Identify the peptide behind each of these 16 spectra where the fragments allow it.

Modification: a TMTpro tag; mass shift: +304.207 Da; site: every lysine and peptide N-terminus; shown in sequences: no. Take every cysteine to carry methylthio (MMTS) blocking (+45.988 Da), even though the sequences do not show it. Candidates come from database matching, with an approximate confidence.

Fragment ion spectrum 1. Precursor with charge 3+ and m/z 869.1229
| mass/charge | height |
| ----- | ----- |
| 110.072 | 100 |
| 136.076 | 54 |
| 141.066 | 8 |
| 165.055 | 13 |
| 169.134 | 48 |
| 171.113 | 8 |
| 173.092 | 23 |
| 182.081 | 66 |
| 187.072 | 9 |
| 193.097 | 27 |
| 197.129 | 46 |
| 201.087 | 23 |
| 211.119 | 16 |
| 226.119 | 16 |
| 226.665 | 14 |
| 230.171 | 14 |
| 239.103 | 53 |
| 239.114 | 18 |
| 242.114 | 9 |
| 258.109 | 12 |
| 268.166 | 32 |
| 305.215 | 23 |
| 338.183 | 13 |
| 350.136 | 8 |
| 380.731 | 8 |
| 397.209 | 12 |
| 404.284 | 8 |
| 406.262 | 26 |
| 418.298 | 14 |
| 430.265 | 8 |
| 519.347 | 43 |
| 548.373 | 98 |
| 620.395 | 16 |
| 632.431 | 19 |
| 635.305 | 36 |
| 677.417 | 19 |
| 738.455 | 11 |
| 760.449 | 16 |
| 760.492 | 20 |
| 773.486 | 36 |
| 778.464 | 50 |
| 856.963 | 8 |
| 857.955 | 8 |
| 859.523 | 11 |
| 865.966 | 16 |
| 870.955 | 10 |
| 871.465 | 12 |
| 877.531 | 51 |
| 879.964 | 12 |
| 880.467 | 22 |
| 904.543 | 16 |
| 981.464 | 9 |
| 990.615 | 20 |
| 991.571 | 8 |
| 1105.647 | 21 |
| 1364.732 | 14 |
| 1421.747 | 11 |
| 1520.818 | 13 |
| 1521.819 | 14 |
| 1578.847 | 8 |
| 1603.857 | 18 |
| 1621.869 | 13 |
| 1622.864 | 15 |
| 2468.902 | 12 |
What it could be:
1. TLTGTVIDSGDGVTHVIPVAEGY [99%]
Labelled peaks: 110.07 immonium H, 136.08 immonium Y, 169.13 int PV-CO, 171.11 int VA, 173.09 int AE-CO, 182.08 y1, 187.07 int EG, 197.13 int PV, 201.09 int AE, 211.12 int TH-CO, 239.10 y2, 239.11 int TH, 258.11 int AEG, 268.17 int PVA, 305.22 cleaved tag, 338.18 int VTH, 350.14 y3-H2O, 397.21 int PVAE, 406.26 b1, 519.35 b2, 620.40 b3, 635.31 y6, 677.42 b4, 760.45 b5-H2O, 778.46 b5, 859.52 b6-H2O, 870.96 b15-H2O^2, 877.53 b6, 879.96 b15^2, 880.47 b15^2 isotope, 990.62 b7, 1105.65 b8, 1364.73 b11, 1421.75 b12, 1520.82 b13, 1521.82 b13 isotope, 1603.86 b14-H2O, 1621.87 b14, 1622.86 b14 isotope

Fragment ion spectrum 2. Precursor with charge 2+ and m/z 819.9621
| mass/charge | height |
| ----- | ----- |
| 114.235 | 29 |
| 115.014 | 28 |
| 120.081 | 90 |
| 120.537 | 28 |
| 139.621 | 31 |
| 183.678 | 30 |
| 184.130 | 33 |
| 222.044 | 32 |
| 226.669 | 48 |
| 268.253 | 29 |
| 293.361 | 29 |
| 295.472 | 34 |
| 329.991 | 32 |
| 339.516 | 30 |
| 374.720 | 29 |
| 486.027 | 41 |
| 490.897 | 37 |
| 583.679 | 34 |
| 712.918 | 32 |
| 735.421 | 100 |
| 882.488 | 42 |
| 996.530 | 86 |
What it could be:
1. LTTDFNVIVEAL [65%]
Labelled peaks: 120.08 immonium F, 735.42 b4, 882.49 b5, 996.53 b6

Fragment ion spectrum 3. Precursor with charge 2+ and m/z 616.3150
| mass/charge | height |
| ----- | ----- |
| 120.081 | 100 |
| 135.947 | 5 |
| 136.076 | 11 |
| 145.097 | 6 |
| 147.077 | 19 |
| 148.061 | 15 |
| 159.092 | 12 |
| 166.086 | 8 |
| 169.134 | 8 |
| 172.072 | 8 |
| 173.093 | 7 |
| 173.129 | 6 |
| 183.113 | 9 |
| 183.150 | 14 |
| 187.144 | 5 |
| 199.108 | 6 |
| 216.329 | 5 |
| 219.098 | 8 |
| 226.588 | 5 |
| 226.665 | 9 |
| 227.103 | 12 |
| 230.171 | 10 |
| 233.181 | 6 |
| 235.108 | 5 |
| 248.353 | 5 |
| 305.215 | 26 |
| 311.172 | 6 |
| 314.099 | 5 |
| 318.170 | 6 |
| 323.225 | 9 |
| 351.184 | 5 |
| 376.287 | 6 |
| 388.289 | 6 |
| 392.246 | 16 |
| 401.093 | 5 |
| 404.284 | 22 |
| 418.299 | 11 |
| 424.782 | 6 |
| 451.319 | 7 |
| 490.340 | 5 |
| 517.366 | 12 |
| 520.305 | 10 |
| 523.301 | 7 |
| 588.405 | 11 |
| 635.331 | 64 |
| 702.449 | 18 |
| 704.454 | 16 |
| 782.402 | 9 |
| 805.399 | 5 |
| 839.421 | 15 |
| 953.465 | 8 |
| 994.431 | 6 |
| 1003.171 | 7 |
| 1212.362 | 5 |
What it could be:
1. SQDFGNLF [99%]
Labelled peaks: 120.08 immonium F, 166.09 y1, 305.22 cleaved tag, 392.25 b1, 520.31 b2, 635.33 b3, 782.40 b4, 839.42 b5, 953.47 b6

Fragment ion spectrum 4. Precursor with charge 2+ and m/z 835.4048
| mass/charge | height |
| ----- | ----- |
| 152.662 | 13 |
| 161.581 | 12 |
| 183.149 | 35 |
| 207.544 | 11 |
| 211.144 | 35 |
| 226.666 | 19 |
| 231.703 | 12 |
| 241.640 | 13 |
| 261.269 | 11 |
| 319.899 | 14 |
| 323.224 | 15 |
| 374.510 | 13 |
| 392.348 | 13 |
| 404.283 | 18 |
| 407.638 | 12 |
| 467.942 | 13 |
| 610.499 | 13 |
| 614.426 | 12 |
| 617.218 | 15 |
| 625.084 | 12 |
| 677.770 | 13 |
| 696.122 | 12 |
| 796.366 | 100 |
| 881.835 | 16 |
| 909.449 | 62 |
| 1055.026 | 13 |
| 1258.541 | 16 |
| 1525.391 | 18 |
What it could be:
1. VCENIPIVLCGN [60%]
Labelled peaks: 404.28 b1, 796.37 b4, 909.45 b5

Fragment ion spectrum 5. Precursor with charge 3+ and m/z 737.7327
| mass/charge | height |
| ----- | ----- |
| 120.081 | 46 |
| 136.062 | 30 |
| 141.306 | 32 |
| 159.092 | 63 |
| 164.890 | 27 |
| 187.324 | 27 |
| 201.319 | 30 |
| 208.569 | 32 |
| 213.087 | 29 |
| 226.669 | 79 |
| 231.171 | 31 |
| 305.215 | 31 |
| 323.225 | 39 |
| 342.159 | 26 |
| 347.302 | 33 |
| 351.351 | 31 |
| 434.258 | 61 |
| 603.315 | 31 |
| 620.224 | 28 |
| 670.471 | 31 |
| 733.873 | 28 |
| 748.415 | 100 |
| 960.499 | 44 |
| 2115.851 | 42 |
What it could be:
1. EVSQPDWTPPPEVTLVL [85%]
Labelled peaks: 159.09 immonium W, 231.17 y2, 305.22 cleaved tag, 434.26 b1, 748.42 b4, 960.50 b6

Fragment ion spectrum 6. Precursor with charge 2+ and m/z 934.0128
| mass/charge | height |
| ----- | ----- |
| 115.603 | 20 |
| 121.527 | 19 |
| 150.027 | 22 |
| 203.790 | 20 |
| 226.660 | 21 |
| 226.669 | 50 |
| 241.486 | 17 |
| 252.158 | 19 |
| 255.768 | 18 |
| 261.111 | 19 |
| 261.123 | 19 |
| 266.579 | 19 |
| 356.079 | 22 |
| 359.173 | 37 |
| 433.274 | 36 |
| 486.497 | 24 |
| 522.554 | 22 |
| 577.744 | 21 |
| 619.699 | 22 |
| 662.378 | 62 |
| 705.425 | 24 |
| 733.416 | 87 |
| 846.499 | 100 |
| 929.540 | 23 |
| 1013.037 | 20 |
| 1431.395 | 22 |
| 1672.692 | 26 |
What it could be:
1. QTQAIPYTGPFNLL [70%]
Labelled peaks: 359.17 int PFN, 433.27 b1, 662.38 b3, 705.43 a4, 733.42 b4, 846.50 b5

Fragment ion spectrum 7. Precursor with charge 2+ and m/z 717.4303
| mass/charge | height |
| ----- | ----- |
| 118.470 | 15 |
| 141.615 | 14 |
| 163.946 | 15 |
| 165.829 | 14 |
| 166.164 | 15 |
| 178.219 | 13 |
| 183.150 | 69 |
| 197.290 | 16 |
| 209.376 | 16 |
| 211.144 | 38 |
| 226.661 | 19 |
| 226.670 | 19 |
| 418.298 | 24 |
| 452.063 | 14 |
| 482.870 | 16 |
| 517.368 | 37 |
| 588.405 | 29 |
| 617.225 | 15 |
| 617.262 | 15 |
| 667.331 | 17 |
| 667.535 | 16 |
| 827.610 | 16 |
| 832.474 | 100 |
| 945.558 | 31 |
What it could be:
1. LVAEDIPLLF [98%]
Labelled peaks: 418.30 b1, 517.37 b2, 588.41 b3, 832.47 b5, 945.56 b6

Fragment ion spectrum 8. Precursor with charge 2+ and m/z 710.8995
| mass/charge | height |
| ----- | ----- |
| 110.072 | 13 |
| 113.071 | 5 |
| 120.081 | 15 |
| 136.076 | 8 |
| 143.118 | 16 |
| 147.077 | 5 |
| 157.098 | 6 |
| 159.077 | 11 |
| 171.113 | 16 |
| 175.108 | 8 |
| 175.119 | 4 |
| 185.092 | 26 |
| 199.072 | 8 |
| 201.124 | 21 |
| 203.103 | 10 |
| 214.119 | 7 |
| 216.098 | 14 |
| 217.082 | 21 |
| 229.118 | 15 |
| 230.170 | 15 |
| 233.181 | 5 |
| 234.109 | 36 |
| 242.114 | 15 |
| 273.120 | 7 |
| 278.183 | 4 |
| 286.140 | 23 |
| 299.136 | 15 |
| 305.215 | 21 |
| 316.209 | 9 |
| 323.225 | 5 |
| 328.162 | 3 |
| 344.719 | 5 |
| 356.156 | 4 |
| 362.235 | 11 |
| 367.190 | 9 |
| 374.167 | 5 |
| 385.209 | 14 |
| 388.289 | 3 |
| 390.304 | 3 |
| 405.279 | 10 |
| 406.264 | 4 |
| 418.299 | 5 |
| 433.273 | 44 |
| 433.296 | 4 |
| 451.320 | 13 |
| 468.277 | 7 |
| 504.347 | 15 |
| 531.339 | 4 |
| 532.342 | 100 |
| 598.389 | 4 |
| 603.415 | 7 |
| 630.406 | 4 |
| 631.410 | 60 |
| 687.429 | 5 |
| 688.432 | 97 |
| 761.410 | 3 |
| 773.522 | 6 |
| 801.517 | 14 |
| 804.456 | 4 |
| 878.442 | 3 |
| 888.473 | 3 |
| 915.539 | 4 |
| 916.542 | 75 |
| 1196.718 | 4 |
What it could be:
1. GAVVGIDLGTTN [99%]
Labelled peaks: 143.12 int AV-CO, 157.10 int VG, 159.08 int GT, 171.11 int AV, 175.11 int TT-CO, 185.09 int TT-H2O, 201.12 int ID-CO, 203.10 int TT, 216.10 y2-H2O, 217.08 y2-NH3, 229.12 int ID, 234.11 y2, 286.14 int GID, 305.22 cleaved tag, 362.24 b1, 374.17 y4-H2O, 385.21 int VGID, 405.28 a2, 433.27 b2, 504.35 a3, 532.34 b3, 603.42 a4, 631.41 b4, 688.43 b5, 773.52 a6, 801.52 b6, 916.54 b7

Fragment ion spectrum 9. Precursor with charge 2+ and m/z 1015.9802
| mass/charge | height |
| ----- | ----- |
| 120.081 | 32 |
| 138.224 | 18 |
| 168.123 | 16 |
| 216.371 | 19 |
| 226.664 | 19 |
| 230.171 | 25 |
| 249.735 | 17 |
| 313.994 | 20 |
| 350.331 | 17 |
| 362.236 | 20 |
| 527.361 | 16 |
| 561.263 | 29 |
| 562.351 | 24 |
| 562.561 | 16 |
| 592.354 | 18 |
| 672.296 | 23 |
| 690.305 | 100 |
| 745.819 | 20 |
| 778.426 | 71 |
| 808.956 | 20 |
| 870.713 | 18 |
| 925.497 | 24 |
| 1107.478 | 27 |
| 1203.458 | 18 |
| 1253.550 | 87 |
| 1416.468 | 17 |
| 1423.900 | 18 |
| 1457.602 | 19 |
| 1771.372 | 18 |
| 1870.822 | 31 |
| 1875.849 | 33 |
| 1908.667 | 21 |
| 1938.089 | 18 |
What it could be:
1. GTVTDFPGFDERADAE [90%]
Labelled peaks: 120.08 immonium F, 362.24 b1, 561.26 y5, 562.35 b3, 672.30 y6-H2O, 690.31 y6, 778.43 b5, 925.50 b6, 1253.55 y11

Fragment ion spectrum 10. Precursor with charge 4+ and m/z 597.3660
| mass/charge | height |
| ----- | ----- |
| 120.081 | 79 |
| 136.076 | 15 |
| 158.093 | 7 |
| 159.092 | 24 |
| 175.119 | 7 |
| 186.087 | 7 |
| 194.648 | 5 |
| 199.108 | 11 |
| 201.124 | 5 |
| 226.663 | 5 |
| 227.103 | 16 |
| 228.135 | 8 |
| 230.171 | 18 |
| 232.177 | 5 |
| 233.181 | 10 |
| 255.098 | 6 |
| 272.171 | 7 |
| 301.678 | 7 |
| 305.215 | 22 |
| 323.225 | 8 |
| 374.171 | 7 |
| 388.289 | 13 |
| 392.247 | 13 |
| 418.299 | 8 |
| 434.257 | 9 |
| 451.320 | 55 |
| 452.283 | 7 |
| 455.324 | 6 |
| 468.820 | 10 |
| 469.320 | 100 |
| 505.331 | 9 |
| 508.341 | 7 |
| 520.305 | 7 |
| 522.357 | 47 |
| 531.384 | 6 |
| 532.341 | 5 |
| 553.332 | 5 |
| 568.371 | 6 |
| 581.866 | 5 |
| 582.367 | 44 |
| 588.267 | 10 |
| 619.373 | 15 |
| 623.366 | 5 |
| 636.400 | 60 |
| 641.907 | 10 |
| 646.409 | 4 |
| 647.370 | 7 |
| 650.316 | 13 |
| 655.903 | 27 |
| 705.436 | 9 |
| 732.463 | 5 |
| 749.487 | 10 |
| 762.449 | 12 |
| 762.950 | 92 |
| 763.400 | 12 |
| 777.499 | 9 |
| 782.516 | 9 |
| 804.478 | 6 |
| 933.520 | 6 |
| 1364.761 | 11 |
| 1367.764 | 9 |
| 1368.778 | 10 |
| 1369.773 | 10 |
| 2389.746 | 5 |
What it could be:
1. SLKPEFVDIINAK [99%]
Labelled peaks: 120.08 immonium F, 158.09 int NA-CO, 186.09 int NA, 199.11 int PE-CO, 227.10 int PE, 228.14 int IN, 305.22 cleaved tag, 374.17 int PEF, 392.25 b1, 451.32 y1, 469.32 b3^2, 505.33 b2, 522.36 y2, 582.37 b5^2, 588.27 int PEFVD, 619.37 y3-NH3, 636.40 y3, 655.90 b6^2, 705.44 b7^2, 732.46 y4-NH3, 749.49 y4, 762.95 b8^2

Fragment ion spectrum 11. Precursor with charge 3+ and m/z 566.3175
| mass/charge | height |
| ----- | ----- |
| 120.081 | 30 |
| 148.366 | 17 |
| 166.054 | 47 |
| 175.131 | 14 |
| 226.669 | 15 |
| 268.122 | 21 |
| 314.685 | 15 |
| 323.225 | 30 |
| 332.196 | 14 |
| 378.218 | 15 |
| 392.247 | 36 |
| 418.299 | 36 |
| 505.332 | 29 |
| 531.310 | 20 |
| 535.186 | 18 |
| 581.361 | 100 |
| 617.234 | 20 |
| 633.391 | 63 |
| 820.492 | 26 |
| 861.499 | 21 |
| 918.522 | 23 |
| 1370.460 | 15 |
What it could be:
1. LYPAAVDTIVAIM(+15.99) [80%]
Labelled peaks: 166.05 y1, 418.30 b1, 581.36 b2, 820.49 b5

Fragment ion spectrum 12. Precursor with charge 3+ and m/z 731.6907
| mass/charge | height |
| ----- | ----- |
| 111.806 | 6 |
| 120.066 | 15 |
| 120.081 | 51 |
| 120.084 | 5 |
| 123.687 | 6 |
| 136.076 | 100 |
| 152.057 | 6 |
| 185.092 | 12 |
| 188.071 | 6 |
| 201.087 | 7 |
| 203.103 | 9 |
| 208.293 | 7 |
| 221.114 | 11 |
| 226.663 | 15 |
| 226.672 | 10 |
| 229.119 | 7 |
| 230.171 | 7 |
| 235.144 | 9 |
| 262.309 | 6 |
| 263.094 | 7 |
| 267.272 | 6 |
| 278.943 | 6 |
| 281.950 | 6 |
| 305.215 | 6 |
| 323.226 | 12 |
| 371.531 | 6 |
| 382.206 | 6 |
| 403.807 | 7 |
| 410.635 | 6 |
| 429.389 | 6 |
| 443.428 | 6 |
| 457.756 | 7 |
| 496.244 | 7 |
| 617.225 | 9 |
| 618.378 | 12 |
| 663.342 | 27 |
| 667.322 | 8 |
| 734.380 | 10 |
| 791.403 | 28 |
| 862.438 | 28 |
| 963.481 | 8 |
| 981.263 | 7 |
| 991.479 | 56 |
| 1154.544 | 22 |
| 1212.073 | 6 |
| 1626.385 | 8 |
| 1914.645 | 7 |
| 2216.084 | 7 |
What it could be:
1. WGDAGAEYVVESTGVFTT [90%]
Labelled peaks: 120.07 y1, 120.08 immonium F, 136.08 immonium Y, 201.09 int AE, 203.10 y2-H2O, 221.11 y2, 229.12 int VE, 305.22 cleaved tag, 663.34 b3, 734.38 b4, 791.40 b5, 862.44 b6, 963.48 a7, 991.48 b7, 1154.54 b8

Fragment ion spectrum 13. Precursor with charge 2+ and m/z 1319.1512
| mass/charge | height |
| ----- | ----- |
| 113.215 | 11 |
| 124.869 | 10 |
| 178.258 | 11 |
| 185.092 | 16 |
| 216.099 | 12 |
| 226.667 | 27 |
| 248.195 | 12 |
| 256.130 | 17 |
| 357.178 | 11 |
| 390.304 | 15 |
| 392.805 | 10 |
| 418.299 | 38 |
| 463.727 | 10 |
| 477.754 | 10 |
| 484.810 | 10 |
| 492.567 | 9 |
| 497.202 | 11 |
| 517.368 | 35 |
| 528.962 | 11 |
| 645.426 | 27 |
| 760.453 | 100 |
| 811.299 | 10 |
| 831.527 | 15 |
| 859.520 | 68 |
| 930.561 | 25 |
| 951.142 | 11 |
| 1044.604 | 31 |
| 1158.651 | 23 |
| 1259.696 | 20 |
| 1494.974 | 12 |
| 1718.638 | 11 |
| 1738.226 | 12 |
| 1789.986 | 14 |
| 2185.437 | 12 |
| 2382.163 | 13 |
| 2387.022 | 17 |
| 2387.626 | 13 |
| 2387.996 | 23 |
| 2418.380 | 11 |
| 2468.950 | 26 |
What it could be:
1. LVQDVANNTNEEAGDGTTTATVL [90%]
Labelled peaks: 216.10 int NT, 390.30 a1, 418.30 b1, 517.37 b2, 645.43 b3, 760.45 b4, 831.53 a5, 859.52 b5, 930.56 b6, 1044.60 b7, 1158.65 b8, 1259.70 b9

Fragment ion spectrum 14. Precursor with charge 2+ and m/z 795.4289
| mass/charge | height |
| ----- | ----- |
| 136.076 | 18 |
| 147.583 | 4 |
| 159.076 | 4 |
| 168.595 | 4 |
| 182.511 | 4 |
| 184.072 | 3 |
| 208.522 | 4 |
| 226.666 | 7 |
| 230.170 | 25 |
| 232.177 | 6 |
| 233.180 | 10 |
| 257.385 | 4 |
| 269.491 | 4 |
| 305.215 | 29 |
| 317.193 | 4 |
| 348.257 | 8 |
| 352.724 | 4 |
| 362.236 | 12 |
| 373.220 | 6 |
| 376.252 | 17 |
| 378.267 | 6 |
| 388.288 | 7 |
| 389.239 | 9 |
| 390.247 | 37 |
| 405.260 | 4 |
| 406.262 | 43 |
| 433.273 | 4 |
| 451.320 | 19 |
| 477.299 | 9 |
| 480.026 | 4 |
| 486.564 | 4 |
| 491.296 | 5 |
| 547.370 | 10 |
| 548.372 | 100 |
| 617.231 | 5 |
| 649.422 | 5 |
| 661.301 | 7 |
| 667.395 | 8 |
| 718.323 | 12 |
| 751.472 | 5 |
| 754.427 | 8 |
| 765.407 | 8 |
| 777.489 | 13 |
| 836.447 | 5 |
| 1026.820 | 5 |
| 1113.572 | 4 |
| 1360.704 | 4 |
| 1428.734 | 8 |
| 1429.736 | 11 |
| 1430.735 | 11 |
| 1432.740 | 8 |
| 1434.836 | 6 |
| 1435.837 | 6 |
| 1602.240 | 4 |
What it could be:
1. ATSGGSASSEK [85%]
Labelled peaks: 305.22 cleaved tag, 348.26 a1, 376.25 b1, 451.32 y1, 477.30 b2, 667.40 y3, 754.43 y4, 765.41 b6, 836.45 b7, 1113.57 y9

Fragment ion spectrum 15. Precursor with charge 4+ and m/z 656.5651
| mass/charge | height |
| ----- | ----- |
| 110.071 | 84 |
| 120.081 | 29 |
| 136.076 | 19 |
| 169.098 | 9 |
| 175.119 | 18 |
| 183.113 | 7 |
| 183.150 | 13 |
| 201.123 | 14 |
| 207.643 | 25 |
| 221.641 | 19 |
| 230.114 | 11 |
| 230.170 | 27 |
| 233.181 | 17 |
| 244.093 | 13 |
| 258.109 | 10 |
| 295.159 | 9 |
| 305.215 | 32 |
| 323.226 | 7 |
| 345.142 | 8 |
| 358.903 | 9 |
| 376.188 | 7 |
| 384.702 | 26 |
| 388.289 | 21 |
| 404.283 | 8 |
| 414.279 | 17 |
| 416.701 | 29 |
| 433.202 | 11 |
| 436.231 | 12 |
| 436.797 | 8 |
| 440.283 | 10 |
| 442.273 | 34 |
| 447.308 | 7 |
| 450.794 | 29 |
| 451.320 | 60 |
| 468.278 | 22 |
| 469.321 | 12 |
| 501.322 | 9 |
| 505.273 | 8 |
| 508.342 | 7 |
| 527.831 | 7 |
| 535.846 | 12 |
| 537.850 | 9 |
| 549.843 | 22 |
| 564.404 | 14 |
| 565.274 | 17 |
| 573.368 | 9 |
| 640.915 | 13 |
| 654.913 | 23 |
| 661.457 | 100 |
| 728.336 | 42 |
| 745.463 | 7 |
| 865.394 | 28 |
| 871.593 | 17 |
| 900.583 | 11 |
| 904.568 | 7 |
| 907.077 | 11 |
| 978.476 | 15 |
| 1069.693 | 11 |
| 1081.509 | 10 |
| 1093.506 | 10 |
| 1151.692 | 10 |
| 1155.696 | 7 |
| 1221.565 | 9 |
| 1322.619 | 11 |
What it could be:
1. HM(+15.99)QDLQEVTQDLHYENFR [99%]
Labelled peaks: 110.07 immonium H, 120.08 immonium F, 136.08 immonium Y, 175.12 y1, 221.64 b1^2, 295.16 b2^2, 305.22 cleaved tag, 345.14 int TQD, 414.28 a1, 416.70 b4^2, 433.20 y6^2, 436.23 y3, 442.27 b1, 565.27 y4, 728.34 y5, 865.39 y6, 978.48 y7, 1093.51 y8, 1221.57 y9, 1322.62 y10

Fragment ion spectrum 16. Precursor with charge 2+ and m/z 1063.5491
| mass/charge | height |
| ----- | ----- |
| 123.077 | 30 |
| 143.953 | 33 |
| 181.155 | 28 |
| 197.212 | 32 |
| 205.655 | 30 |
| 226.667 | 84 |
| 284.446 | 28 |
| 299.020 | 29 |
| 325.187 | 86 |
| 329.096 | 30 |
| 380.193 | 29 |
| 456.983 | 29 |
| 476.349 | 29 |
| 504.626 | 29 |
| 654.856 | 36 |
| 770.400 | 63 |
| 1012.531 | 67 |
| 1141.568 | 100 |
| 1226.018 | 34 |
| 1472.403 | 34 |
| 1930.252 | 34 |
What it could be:
1. YNTSIEEMPLNVADLI [60%]
Labelled peaks: 325.19 int PLN, 770.40 b4, 1012.53 b6, 1141.57 b7

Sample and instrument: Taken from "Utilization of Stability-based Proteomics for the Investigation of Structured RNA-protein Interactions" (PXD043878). Sample organism: Homo sapiens. The sample: strain: LNCaP; material: nuclear lysate. Peptides were generated by digestion with trypsin. Mass spectrometer Orbitrap Exploris 480, fragmentation HCD.